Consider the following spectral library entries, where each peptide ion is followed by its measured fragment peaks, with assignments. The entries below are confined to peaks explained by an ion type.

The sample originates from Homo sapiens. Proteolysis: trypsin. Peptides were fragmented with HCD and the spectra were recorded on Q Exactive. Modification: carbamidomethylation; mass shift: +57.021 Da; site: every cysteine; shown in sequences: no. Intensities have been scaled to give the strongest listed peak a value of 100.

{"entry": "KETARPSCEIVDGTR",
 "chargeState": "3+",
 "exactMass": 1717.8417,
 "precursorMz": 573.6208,
 "peak_list": [[101.108, 2, "a1"], [102.055, 2, "E immonium"], [158.092, 3, "y1-17"], [175.119, 9, "y1"], [240.134, 7, "b2-18"], [241.118, 4, "b2-17"], [258.144, 2, "b2"], [333.188, 35, "y3"], [448.214, 10, "y4"], [458.234, 2, "internal-ETAR"], [521.734, 4, "b9-17^2"], [530.248, 8, "b9^2"], [547.282, 17, "y5"], [567.264, 3, "y10^2"], [567.615, 4, "precursor-18^3"], [567.945, 29, "precursor-17^3"], [586.790, 5, "b10^2"], [645.313, 2, "y11^2"], [660.366, 7, "y6"], [680.834, 10, "y12^2"], [693.836, 3, "b12^2"], [731.357, 76, "y13^2"], [786.873, 14, "y14-18^2"], [789.413, 3, "y7"], [795.878, 100, "y14^2"], [1042.458, 4, "b9-17"], [1059.485, 4, "b9"], [1133.524, 8, "y10"]]}
Estimated probability: 99%

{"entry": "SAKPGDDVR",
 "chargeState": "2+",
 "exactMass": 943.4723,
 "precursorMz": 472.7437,
 "peak_list": [[131.081, 5, "a2"], [158.092, 1, "y1-17"], [159.076, 2, "b2"], [175.119, 7, "y1"], [200.139, 7, "internal-AK"], [257.160, 1, "y2-17"], [269.160, 1, "b3-18"], [270.108, 1, "internal-PGD"], [274.187, 46, "y2"], [287.171, 1, "b3"], [329.661, 5, "y6^2"], [385.135, 8, "internal-PGDD"], [385.194, 2, "y7-17^2"], [389.213, 5, "y3"], [393.708, 7, "y7^2"], [484.202, 1, "internal-PGDDV"], [561.262, 6, "y5"], [640.303, 1, "y6-18"], [641.287, 3, "y6-17"], [658.313, 100, "y6"], [671.298, 4, "b7"], [786.408, 4, "y7"]]}
Estimated probability: 99%

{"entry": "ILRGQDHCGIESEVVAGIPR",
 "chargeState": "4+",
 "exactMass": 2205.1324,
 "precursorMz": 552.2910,
 "peak_list": [[102.055, 10, "E immonium"], [110.071, 3, "H immonium"], [112.087, 2, "R-17 immonium"], [143.118, 8, "internal-GI-28"], [158.092, 2, "y1-17"], [171.113, 5, "internal-GI"], [171.149, 4, "internal-VV-28"], [175.119, 7, "y1"], [199.071, 4, "internal-ES-18"], [199.144, 2, "internal-VV"], [212.139, 2, "b4-17^2"], [217.082, 4, "internal-ES"], [228.134, 2, "internal-VAG"], [242.150, 2, "internal-AGI"], [255.145, 26, "y2-17"], [257.160, 2, "y5^2"], [272.171, 21, "y2"], [306.694, 3, "y6^2"], [331.143, 2, "internal-CGI"], [383.276, 2, "b3"], [385.254, 6, "y3"], [442.276, 82, "y4"], [460.185, 2, "internal-CGIE"], [490.739, 7, "b8^2"], [513.313, 100, "y5"], [519.250, 23, "b9^2"], [568.356, 2, "b5"], [575.792, 25, "b10^2"], [612.381, 44, "y6"], [631.806, 2, "b11-17^2"], [640.312, 47, "b11^2"], [674.823, 30, "b12-18^2"], [683.381, 10, "b6"], [683.828, 24, "b12^2"], [711.449, 5, "y7"], [739.344, 48, "b13-18^2"], [748.349, 86, "b13^2"], [788.877, 3, "b14-18^2"], [797.884, 30, "b14^2"], [820.441, 13, "b7"], [980.471, 3, "b8"], [1037.492, 3, "b9"], [1150.579, 4, "b10"]]}
Estimated probability: 99%

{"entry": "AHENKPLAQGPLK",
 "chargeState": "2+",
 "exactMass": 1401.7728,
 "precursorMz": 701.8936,
 "peak_list": [[110.071, 4, "H immonium"], [129.102, 10, "y1-18"], [130.086, 2, "y1-17"], [147.112, 5, "y1"], [155.081, 2, "internal-GP"], [181.108, 7, "a2"], [183.149, 2, "internal-PL-28"], [209.103, 40, "b2"], [211.144, 2, "internal-PL"], [267.108, 2, "internal-HE"], [268.165, 2, "internal-GPL"], [320.135, 3, "b3-18"], [338.145, 20, "b3"], [354.176, 1, "internal-AQGP"], [357.249, 5, "y3"], [396.224, 1, "internal-QGPL"], [414.270, 9, "y4"], [452.188, 6, "b4"], [509.245, 2, "internal-HENK"], [525.301, 3, "y5-17"], [542.328, 4, "y5"], [563.255, 2, "b5-17"], [572.298, 1, "b11^2"], [580.282, 5, "b5"], [597.843, 1, "y11^2"], [613.366, 6, "y6"], [657.366, 100, "y12-18^2"], [666.373, 12, "y12^2"], [692.885, 2, "precursor-18^2"], [693.379, 6, "precursor-17^2"], [726.448, 2, "y7"], [790.417, 3, "b7"], [806.480, 1, "y8-17"], [823.501, 44, "y8"], [861.454, 2, "b8"], [951.597, 7, "y9"], [989.508, 4, "b9"], [1046.531, 2, "b10"], [1048.605, 2, "y10-17"], [1065.639, 16, "y10"], [1176.672, 3, "y11-18"], [1177.661, 5, "y11-17"], [1194.681, 20, "y11"], [1256.669, 1, "b12"]]}
Estimated probability: 99%

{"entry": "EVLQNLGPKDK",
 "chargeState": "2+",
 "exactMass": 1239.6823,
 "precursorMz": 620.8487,
 "peak_list": [[101.071, 13, "Q immonium"], [102.055, 6, "a1"], [129.102, 36, "y1-18"], [130.086, 12, "y1-17"], [147.113, 20, "y1"], [201.123, 100, "a2"], [211.108, 15, "b2-18"], [226.155, 13, "internal-PK"], [229.118, 61, "b2"], [242.150, 24, "internal-LQ"], [243.108, 8, "internal-QN"], [262.140, 22, "y2"], [283.176, 9, "internal-GPK"], [324.191, 14, "b3-18"], [341.217, 8, "internal-VLQ"], [342.202, 8, "b3"], [356.192, 14, "internal-LQN"], [398.202, 8, "internal-GPKD"], [441.245, 6, "y8-18^2"], [441.737, 16, "y8-17^2"], [450.251, 8, "y8^2"], [469.276, 6, "y4-18"], [487.287, 32, "y4"], [506.792, 41, "y9^2"], [526.298, 7, "y5-18"], [544.308, 72, "y5"], [556.328, 8, "y10^2"], [566.292, 8, "b5-18"], [611.842, 37, "precursor-18^2"], [657.392, 34, "y6"], [679.376, 9, "b6-18"], [754.410, 17, "b7"], [771.434, 79, "y7"], [881.482, 12, "y8-18"], [882.466, 49, "y8-17"], [899.493, 50, "y8"], [995.547, 9, "y9-17"], [1012.576, 81, "y9"], [1094.591, 7, "b10"]]}
Estimated probability: 99%

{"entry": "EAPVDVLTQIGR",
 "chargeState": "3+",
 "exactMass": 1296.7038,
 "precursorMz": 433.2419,
 "peak_list": [[101.071, 7, "Q immonium"], [102.055, 5, "a1"], [158.092, 7, "y1-17"], [169.133, 36, "internal-PV-28"], [173.092, 21, "a2"], [175.119, 20, "y1"], [183.076, 10, "b2-18"], [187.108, 9, "internal-VD-28"], [197.128, 17, "internal-PV"], [201.086, 4, "b2"], [212.102, 4, "internal-TQ-18"], [215.102, 8, "internal-VD"], [215.113, 7, "y2-17"], [215.138, 3, "internal-LT"], [230.113, 16, "internal-TQ"], [232.140, 33, "y2"], [280.129, 6, "b3-18"], [287.668, 4, "y5^2"], [312.155, 94, "internal-PVD"], [328.197, 4, "y3-17"], [335.205, 7, "y6-18^2"], [345.224, 59, "y3"], [379.196, 6, "b4-18"], [384.739, 3, "y7-18^2"], [411.223, 34, "internal-PVDV"], [455.271, 9, "y4-18"], [456.254, 20, "y4-17"], [473.282, 49, "y4"], [494.224, 23, "b5-18"], [512.235, 8, "b5"], [524.306, 7, "internal-PVDVL"], [556.318, 3, "y5-18"], [557.303, 4, "y5-17"], [574.329, 100, "y5"], [583.306, 4, "a6"], [593.291, 7, "b6-18"], [611.301, 16, "b6"], [669.402, 11, "y6-18"], [687.413, 19, "y6"], [768.471, 6, "y7-18"], [786.479, 4, "y7"], [883.500, 12, "y8-18"], [901.507, 16, "y8"], [1000.576, 5, "y9"]]}
Estimated probability: 99%